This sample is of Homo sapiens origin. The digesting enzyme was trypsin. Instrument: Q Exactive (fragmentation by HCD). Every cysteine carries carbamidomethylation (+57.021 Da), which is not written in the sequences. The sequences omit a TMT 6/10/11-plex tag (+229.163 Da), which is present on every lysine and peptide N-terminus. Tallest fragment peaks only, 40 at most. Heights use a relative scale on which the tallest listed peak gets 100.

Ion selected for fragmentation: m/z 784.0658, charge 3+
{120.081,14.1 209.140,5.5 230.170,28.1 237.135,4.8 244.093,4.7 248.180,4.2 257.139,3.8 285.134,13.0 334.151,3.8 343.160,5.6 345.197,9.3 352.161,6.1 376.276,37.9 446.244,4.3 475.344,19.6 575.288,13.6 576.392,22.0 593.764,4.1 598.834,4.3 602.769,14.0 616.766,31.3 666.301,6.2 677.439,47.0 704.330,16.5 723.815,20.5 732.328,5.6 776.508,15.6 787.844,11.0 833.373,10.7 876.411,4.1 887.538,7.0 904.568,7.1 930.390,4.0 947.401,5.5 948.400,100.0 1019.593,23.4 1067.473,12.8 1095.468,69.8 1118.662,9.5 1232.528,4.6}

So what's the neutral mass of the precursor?
Computed: 2349.176 Da. Method: (m/z − 1.00728) × 3.

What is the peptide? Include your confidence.
DTEEEDFHVDQVTTVK, secure, 99%

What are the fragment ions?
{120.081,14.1 [Imm-F] 209.140,5.5 [int. HV-CO] 230.170,28.1 [cleaved tag] 237.135,4.8 [int. HV] 244.093,4.7 [int. DQ] 248.180,4.2 [n/a] 257.139,3.8 [int. FH-CO] 285.134,13.0 [int. FH] 334.151,3.8 [n/a] 343.160,5.6 [int. VDQ] 345.197,9.3 [b1] 352.161,6.1 [int. HVD] 376.276,37.9 [y1] 446.244,4.3 [b2] 475.344,19.6 [y2] 575.288,13.6 [b3] 576.392,22.0 [y3] 593.764,4.1 [n/a] 598.834,4.3 [n/a] 602.769,14.0 [n/a] 616.766,31.3 [b8 2+] 666.301,6.2 [b9 2+] 677.439,47.0 [y4] 704.330,16.5 [b4] 723.815,20.5 [b10 2+] 732.328,5.6 [n/a] 776.508,15.6 [y5] 787.844,11.0 [b11 2+] 833.373,10.7 [b5] 876.411,4.1 [n/a] 887.538,7.0 [y6-NH3] 904.568,7.1 [y6] 930.390,4.0 [b6-H2O] 947.401,5.5 [n/a] 948.400,100.0 [b6] 1019.593,23.4 [y7] 1067.473,12.8 [a7] 1095.468,69.8 [b7] 1118.662,9.5 [y8] 1232.528,4.6 [b8]}

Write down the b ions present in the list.
b1, b2, b3, b4, b5, b6, b7, b8, b9, b10 and b11.

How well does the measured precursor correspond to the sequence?
The computed m/z is 784.0653; the error is therefore +0.6 ppm.